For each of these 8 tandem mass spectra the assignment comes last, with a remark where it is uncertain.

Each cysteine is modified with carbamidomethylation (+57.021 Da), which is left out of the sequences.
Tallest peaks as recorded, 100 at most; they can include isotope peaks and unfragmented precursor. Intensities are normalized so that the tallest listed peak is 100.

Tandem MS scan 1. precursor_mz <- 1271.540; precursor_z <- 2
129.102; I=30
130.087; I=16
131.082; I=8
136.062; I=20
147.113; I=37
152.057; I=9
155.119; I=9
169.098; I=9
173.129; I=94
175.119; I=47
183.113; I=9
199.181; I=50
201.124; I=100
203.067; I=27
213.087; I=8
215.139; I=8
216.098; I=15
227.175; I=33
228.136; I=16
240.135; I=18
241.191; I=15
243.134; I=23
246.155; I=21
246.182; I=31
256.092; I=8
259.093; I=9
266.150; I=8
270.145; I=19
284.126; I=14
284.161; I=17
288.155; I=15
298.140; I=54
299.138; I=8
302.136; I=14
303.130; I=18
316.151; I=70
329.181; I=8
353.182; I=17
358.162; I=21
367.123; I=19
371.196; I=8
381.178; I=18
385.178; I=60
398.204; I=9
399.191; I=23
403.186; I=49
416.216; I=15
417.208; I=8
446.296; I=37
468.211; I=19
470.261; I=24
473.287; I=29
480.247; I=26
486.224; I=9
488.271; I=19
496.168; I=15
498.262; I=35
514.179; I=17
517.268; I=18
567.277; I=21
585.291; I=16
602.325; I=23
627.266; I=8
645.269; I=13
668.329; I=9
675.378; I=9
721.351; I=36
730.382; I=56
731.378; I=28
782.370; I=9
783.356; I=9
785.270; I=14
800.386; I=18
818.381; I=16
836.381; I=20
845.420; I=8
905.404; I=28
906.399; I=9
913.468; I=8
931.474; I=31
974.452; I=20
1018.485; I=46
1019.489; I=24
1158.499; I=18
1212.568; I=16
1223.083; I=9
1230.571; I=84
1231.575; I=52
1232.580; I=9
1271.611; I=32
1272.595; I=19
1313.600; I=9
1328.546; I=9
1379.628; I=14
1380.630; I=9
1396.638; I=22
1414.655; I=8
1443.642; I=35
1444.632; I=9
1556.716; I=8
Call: not identified

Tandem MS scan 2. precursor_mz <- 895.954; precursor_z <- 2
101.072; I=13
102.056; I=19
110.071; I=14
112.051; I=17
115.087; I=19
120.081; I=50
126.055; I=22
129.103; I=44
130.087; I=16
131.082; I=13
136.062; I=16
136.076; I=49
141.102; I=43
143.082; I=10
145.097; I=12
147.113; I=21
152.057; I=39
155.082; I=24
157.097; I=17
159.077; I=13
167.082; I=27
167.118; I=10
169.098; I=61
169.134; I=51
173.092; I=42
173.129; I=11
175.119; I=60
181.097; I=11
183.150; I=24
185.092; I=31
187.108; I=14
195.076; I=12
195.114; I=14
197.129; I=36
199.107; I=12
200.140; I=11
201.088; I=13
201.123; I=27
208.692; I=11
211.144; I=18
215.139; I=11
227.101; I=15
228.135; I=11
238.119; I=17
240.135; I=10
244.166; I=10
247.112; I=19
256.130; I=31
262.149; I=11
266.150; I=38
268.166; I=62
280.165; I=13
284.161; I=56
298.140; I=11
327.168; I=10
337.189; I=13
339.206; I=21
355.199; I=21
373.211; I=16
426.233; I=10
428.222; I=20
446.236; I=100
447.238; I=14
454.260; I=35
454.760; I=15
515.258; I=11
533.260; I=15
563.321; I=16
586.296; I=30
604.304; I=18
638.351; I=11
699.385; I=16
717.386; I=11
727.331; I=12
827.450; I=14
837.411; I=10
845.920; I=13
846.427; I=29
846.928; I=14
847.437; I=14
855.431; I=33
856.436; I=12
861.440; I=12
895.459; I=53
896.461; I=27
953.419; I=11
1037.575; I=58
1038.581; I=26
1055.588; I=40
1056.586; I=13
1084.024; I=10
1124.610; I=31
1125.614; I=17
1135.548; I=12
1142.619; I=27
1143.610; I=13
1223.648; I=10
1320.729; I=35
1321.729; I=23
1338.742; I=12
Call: ATLSPVS[Phospho]PIQIASPSSR
P(correct): 45%
Not ruled out: ATLSPVSPIQIAS[Phospho]PSSR (40%); ATLS[Phospho]PVSPIQIASPSSR (15%)
Interpreted peaks, taking the likeliest candidate: 101.07 = imm Q, 145.10 = a2, 155.08 = b2-H2O, 173.09 = b2, 175.12 = y1, 238.12 = internal ASP-H2O, 256.13 = internal ASP, 262.15 = y2, 266.15 = internal SPV-H2O, 268.17 = b3-H2O, 284.16 = internal SPV, 339.21 = internal PIQ, 355.20 = b4-H2O, 373.21 = b4, 428.22 = y4-H2O, 446.24 = y4, 447.24 = y4 M+1, 515.26 = y5-H2O, 533.26 = y5, 586.30 = y6-H2O, 604.30 = y6, 638.35 = b7-H3PO4, 699.39 = y7-H2O, 717.39 = y7, 827.45 = y8-H2O, 1037.58 = y10-H2O, 1038.58 = y10-H2O M+1, 1055.59 = y10, 1056.59 = y10 M+1, 1124.61 = y11-H3PO4, 1125.61 = y11-H3PO4 M+1, 1223.65 = y12-H3PO4, 1320.73 = y13-H3PO4, 1321.73 = y13-H3PO4 M+1

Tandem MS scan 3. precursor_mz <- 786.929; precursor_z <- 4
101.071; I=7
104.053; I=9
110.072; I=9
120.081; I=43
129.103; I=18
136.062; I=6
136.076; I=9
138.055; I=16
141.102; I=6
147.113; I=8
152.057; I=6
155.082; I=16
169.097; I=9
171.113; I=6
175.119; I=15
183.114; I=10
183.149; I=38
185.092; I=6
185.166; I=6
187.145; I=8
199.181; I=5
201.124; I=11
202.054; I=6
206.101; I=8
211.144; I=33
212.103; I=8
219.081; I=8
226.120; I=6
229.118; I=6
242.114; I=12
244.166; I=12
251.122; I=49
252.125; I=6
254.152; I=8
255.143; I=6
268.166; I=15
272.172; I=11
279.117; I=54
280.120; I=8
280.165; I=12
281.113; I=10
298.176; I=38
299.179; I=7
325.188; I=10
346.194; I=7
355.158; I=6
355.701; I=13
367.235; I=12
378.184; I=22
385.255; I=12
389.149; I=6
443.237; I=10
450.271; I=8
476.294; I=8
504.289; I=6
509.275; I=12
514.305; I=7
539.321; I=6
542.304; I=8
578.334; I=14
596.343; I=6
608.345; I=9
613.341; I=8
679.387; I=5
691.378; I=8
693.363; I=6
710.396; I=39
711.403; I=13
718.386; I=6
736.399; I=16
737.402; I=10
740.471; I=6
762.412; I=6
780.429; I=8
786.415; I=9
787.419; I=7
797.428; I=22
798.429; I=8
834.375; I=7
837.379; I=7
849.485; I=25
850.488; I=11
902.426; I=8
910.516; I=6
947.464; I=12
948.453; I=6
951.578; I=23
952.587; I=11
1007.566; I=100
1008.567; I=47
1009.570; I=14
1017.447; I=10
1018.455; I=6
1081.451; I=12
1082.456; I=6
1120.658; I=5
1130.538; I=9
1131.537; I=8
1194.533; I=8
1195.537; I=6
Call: unknown

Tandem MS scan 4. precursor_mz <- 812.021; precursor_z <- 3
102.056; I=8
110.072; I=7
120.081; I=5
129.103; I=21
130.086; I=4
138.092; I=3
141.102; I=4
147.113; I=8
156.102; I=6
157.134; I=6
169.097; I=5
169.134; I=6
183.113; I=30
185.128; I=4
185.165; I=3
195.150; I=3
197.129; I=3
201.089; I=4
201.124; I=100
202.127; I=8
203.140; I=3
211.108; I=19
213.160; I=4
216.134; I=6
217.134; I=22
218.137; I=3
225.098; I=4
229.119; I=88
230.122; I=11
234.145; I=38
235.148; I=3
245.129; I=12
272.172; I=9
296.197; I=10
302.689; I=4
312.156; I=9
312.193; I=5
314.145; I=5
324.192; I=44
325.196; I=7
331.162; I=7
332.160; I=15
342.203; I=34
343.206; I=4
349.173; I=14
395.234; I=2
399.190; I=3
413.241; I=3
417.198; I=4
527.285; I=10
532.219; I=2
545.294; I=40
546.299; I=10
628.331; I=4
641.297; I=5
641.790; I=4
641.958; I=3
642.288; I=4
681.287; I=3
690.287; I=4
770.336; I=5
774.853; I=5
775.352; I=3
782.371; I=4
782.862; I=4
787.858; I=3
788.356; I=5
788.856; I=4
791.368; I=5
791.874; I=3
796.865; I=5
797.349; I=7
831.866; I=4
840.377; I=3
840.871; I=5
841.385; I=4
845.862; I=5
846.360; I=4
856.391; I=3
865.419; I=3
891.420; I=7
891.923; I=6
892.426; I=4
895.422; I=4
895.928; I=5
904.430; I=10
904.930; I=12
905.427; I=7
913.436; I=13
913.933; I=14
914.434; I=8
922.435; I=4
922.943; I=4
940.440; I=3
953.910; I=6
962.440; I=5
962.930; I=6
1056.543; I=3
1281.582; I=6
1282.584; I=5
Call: EVLAPFSMS[Phospho]HTNGRTT[Phospho]PVDSK
P(correct): 40%
Not ruled out: EVLAPFSMSHT[Phospho]NGRTT[Phospho]PVDSK (35%); EVLAPFS[Phospho]MSHTNGRTT[Phospho]PVDSK (10%); EVLAPFSMSHTNGRT[Phospho]T[Phospho]PVDSK (5%)
Interpreted peaks, taking the likeliest candidate: 102.06 = a1, 110.07 = imm H, 120.08 = imm F, 129.10 = y1-H2O, 130.09 = y1-NH3, 141.10 = internal AP-CO, 147.11 = y1, 157.13 = internal LA-CO, 169.10 = internal AP, 169.13 = internal PV-CO, 185.13 = internal LA, 185.17 = internal VL-CO, 197.13 = internal PV, 201.12 = a2, 202.13 = a2 M+1, 211.11 = b2-H2O, 213.16 = internal VL, 216.13 = y2-H2O, 217.13 = internal PF-CO, 218.14 = internal PF-CO M+1, 229.12 = b2, 230.12 = b2 M+1, 234.15 = y2, 235.15 = y2 M+1, 245.13 = internal PF, 312.16 = internal PVD, 314.15 = internal PFS-H2O, 324.19 = b3-H2O, 325.20 = b3-H2O M+1, 331.16 = y3-H2O, 332.16 = internal PFS, 342.20 = b3, 343.21 = b3 M+1, 349.17 = y3, 395.23 = b4-H2O, 399.19 = internal PVDS, 413.24 = b4, 527.29 = y5-H2O, 545.29 = y5, 546.30 = y5 M+1, 628.33 = y6-H3PO4, 1056.54 = y10-H3PO4

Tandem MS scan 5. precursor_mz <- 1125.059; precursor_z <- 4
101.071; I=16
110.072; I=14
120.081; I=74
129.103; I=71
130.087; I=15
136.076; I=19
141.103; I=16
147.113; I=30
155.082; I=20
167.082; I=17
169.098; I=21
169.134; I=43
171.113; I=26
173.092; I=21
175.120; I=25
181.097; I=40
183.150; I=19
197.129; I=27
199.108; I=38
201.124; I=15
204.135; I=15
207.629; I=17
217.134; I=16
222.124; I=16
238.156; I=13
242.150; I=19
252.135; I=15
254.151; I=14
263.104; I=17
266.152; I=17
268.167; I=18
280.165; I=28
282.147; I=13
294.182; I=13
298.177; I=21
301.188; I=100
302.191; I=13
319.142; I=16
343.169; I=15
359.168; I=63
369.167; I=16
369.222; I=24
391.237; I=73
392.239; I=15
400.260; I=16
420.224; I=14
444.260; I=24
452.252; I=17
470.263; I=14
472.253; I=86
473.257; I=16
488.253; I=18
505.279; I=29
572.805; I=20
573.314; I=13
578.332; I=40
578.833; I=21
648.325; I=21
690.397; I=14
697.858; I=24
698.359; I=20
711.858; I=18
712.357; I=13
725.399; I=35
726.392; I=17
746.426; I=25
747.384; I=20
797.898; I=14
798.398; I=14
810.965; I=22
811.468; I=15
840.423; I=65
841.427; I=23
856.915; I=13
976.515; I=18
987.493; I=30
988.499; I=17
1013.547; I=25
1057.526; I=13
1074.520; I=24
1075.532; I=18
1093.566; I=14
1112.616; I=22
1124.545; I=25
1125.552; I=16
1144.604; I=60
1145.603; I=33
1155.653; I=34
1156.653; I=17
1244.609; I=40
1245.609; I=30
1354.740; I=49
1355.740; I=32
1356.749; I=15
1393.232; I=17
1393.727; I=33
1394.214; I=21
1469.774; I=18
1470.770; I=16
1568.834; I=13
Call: no confident match

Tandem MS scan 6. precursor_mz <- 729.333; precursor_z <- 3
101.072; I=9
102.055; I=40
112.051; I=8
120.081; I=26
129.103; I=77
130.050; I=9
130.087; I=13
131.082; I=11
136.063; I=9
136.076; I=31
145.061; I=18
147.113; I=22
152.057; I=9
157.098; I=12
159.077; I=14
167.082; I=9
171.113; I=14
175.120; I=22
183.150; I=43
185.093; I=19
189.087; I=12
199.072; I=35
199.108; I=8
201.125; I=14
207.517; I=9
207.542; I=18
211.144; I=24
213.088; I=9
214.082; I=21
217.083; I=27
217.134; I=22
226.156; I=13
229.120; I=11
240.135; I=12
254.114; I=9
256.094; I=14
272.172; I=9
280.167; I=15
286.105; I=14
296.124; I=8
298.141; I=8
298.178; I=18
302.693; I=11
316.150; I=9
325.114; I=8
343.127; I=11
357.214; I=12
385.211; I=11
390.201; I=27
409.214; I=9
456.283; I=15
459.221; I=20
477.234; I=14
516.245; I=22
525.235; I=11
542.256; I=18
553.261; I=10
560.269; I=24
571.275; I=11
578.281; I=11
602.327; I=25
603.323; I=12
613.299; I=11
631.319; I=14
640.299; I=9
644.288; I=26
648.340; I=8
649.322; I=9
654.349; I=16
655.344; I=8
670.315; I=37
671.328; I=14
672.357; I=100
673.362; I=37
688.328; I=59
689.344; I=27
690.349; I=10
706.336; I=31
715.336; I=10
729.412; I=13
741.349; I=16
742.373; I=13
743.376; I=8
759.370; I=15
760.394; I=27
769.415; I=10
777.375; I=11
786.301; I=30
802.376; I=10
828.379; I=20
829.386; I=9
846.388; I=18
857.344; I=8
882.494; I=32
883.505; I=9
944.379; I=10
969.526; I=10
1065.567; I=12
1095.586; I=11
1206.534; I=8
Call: KVEVSEPLSGSESAGATS[Phospho]GGEK
P(correct): 40%
Not ruled out: KVEVSEPLSGSESAGAT[Phospho]SGGEK (35%); KVEVSEPLSGSES[Phospho]AGATSGGEK (25%)
Interpreted peaks, taking the likeliest candidate: 102.06 = imm E, 129.10 = y1-H2O, 130.09 = y1-NH3, 147.11 = y1, 211.14 = b2-NH3, 280.17 = internal PLS-H2O, 298.18 = internal PLS, 316.15 = y3-NH3, 357.21 = b3, 385.21 = b7(2+), 390.20 = y4, 456.28 = b4, 459.22 = y5-H3PO4, 560.27 = y6-H3PO4, 571.28 = internal PLSGSE, 613.30 = b12-NH3(2+), 654.35 = b6-H2O, 655.34 = b6-H2O M+1, 672.36 = b6, 673.36 = b6 M+1, 688.33 = y8-H3PO4, 759.37 = y9-H3PO4, 769.42 = b7, 786.30 = y8, 846.39 = y10-H3PO4, 857.34 = y9, 882.49 = b8, 883.51 = b8 M+1, 944.38 = y10, 969.53 = b9, 1095.59 = b11-H2O, 1206.53 = y14-H3PO4

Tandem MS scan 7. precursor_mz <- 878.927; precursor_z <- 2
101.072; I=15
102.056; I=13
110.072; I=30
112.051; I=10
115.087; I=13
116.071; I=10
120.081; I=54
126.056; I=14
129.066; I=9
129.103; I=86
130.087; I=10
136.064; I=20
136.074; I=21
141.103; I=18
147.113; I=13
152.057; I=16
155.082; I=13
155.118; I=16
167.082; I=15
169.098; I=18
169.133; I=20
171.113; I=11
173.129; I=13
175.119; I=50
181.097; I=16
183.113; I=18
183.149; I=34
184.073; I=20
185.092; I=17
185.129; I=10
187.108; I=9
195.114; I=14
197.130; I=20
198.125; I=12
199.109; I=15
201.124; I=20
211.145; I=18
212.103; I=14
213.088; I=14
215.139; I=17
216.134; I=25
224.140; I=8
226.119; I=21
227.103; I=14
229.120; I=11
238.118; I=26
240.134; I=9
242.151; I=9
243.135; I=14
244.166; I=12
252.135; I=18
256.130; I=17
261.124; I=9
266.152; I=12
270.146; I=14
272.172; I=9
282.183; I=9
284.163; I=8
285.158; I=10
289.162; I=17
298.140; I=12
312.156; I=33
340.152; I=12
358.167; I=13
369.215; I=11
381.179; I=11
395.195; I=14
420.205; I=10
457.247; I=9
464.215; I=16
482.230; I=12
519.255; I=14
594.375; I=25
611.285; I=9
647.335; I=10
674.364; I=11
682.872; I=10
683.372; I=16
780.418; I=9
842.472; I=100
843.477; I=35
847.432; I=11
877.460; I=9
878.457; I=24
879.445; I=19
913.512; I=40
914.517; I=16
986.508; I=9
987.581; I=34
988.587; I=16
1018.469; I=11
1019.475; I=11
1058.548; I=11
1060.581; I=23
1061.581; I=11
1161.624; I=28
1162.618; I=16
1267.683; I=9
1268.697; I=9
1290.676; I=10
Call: VSS[Phospho]LETFAPLLTENR
P(correct): 85%
Not ruled out: VS[Phospho]SLETFAPLLTENR (15%)
Interpreted peaks, taking the likeliest candidate: 102.06 = imm E, 120.08 = imm F, 169.10 = b2-H2O, 175.12 = y1, 187.11 = b2, 256.13 = b3-H3PO4, 282.18 = internal APL, 289.16 = y2, 369.22 = b4-H3PO4, 519.26 = y4, 780.42 = y14-H3PO4(2+), 842.47 = y7, 843.48 = y7 M+1, 913.51 = y8, 914.52 = y8 M+1, 1060.58 = y9, 1061.58 = y9 M+1, 1161.62 = y10, 1162.62 = y10 M+1, 1290.68 = y11

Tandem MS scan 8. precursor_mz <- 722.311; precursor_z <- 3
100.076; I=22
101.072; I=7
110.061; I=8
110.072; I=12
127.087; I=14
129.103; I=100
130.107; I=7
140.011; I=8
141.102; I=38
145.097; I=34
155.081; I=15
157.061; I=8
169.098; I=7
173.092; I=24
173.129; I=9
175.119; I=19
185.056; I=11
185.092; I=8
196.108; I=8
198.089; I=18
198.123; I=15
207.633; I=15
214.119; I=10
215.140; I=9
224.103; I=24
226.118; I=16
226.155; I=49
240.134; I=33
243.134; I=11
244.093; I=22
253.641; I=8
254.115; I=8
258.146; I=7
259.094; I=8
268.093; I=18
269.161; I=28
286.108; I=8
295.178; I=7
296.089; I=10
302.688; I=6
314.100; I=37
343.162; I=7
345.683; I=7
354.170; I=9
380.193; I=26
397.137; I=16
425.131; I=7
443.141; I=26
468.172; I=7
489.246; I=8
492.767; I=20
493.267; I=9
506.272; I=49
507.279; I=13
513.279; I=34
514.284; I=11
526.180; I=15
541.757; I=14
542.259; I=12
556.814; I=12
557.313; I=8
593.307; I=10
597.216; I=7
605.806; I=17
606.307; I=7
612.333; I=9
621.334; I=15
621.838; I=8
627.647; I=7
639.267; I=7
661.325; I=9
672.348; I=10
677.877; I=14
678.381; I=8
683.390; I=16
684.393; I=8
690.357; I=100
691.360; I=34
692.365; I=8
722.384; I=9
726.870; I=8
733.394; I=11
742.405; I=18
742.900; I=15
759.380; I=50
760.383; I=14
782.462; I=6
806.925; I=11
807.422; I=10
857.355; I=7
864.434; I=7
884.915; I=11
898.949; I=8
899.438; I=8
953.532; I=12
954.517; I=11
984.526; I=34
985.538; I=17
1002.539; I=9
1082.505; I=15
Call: ATS[Phospho]DEEIEKPKS[Phospho]PSPFSR
P(correct): 85%
Not ruled out: AT[Phospho]SDEEIEKPKS[Phospho]PSPFSR (15%)
Interpreted peaks, taking the likeliest candidate: 145.10 = a2, 155.08 = b2-H2O, 173.09 = b2, 175.12 = y1, 196.11 = y3-H2O(2+), 253.64 = y4(2+), 345.68 = y6(2+), 380.19 = y7-H3PO4(2+), 489.25 = y4-NH3, 492.77 = y9-H3PO4(2+), 493.27 = y9-H3PO4(2+) M+1, 506.27 = y4, 507.28 = y4 M+1, 541.76 = y9(2+), 542.26 = y9(2+) M+1, 556.81 = y10-H3PO4(2+), 557.31 = y10-H3PO4(2+) M+1, 593.31 = y5, 605.81 = y10(2+), 606.31 = y10(2+) M+1, 621.33 = y11-H3PO4(2+), 621.84 = y11-H3PO4(2+) M+1, 661.33 = y11-H2O(2+), 672.35 = y6-H2O, 677.88 = y12-H3PO4(2+), 678.38 = y12-H3PO4(2+) M+1, 690.36 = y6, 691.36 = y6 M+1, 692.37 = y6 M+2, 726.87 = y12(2+), 742.41 = y13-H3PO4(2+), 742.90 = y13-H3PO4(2+) M+1, 759.38 = y7-H3PO4, 760.38 = y7-H3PO4 M+1, 806.93 = y14-H3PO4(2+), 807.42 = y14-H3PO4(2+) M+1, 857.36 = y7, 864.43 = y15-H3PO4(2+), 984.53 = y9-H3PO4, 985.54 = y9-H3PO4 M+1, 1082.51 = y9

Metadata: Species: Neurospora crassa. Acquired on Q Exactive.